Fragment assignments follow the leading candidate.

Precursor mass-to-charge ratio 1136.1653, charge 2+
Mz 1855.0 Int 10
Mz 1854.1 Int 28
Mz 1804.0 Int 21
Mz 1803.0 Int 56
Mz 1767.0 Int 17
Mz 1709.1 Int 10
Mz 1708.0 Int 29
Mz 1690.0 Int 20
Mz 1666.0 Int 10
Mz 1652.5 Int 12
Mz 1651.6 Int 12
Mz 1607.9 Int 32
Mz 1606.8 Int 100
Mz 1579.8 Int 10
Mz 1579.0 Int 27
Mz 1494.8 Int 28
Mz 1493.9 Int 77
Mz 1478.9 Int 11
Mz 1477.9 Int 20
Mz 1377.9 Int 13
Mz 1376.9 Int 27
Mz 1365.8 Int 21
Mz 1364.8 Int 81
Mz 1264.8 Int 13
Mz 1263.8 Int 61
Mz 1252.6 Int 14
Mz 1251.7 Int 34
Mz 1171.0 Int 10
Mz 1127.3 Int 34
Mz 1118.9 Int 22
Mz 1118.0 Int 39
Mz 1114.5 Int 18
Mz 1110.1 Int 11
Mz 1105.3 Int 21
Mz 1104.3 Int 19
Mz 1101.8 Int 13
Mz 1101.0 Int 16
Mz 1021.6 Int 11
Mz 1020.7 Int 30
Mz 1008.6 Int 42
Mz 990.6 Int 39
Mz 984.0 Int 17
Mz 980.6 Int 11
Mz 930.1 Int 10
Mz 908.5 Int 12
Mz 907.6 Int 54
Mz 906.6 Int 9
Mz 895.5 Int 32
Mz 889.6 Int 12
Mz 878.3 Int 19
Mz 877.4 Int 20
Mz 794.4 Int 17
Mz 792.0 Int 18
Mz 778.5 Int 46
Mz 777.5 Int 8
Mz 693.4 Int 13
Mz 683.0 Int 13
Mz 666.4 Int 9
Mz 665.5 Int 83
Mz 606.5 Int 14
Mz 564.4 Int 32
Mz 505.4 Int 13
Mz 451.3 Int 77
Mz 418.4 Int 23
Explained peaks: 451.3 y1; 564.4 y2; 665.5 y3; 778.5 y4; 907.6 y5; 1020.7 y6; 1263.8 y8; 1376.9 y9; 1477.9 y10; 1579.0 y11; 1666.0 y12; 1767.0 y13; 1854.1 y14; 418.4 b1; 505.4 b2; 606.5 b3; 693.4 b4; 794.4 b5; 895.5 b6; 1008.6 b7; 1251.7 b9; 1364.8 b10; 1493.9 b11; 1606.8 b12; 1708.0 b13; 889.6 y5-H2O; 877.4 b6-H2O; 990.6 b7-H2O; 1690.0 b13-H2O; 1803.0 b14-H2O; 980.6 a7; 1127.3 precursor-H2O++; 666.4 y3 iso1; 908.5 y5 iso1; 1021.6 y6 iso1; 1252.6 b9 iso1; 1264.8 y8 iso1; 1365.8 b10 iso1; 1377.9 y9 iso1; 1478.9 y10 iso1; 1494.8 b11 iso1; 1579.8 y11 iso1; 1607.9 b12 iso1; 1709.1 b13 iso1; 1855.0 y14 iso1
Likeliest peptide: (+304.21)-LSTSTTIENIEITIK(+304.21)
Match confidence: 0.99
Mods: a TMTpro tag on the N-terminus and a TMTpro tag on K15; Molecular formula: C88[13C]14H177N19[15N]4O33; Error: -3.1 ppm; Explained intensity: 82%; Backbone bonds with an ion: 13 of 14; Source protein: Gamma-adducin (ADD3, Q9UEY8); Position in protein: 649-663; Organism: Homo sapiens

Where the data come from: The sample is from Homo sapiens. The protein sample was treated with trypsin for digestion. The instrument was Orbitrap Fusion, and the fragmentation method was CID. The fragment scans are low resolution (about ±0.5 m/z).